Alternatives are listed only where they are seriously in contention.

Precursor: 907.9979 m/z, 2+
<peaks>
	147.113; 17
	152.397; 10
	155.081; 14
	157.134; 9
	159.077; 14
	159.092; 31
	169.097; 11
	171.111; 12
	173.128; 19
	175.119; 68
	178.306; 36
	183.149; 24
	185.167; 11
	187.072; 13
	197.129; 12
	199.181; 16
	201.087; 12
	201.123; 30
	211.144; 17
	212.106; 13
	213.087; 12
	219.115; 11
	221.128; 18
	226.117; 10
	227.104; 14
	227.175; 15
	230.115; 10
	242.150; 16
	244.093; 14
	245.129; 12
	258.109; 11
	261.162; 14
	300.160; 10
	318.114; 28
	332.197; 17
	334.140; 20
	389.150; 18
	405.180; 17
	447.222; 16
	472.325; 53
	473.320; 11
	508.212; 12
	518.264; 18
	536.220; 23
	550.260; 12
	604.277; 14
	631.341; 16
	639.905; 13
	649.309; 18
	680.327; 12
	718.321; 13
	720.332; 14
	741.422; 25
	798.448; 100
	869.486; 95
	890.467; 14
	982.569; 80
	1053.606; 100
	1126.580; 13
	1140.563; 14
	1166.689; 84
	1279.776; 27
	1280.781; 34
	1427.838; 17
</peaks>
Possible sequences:
1. MADAFLLAIAGGPDLLAR, probability 99%
Chemical formula: C82H135N21O23S
Monoisotopic mass: 1813.9760 Da
Mass error: +2.9 ppm
Explained intensity: 64%
Backbone bonds with an ion: 11 of 17
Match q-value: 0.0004
Neutral mass: 1813.981 Da
Peak assignments: 175.119 y(1) | 472.325 y(4) | 741.422 y(7) | 798.448 y(8) | 869.486 y(9) | 982.569 y(10) | 1053.606 y(11) | 1166.689 y(12) | 1279.776 y(13) | 318.114 b(3) | 389.150 b(4) | 536.220 b(5) | 649.309 b(6) | 155.081 int. GP | 159.077 int. AD-CO | 187.072 int. AD | 199.181 int. LL-CO | 213.087 int. PD | 219.115 int. AF | 227.175 int. LL | 242.150 int. IAG | 258.109 int. ADA | 261.162 int. FL | 332.197 int. AFL | 334.140 int. DAF | 405.180 int. ADAF | 447.222 int. DAFL | 1280.781 y(13) isotope

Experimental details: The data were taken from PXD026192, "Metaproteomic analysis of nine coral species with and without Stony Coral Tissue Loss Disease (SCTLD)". Conditions of this sample: organism: Meandrina meandrites; material: coral nubbin (tissue with skeleton). Digestion: trypsin. The instrument used was Orbitrap Fusion Lumos.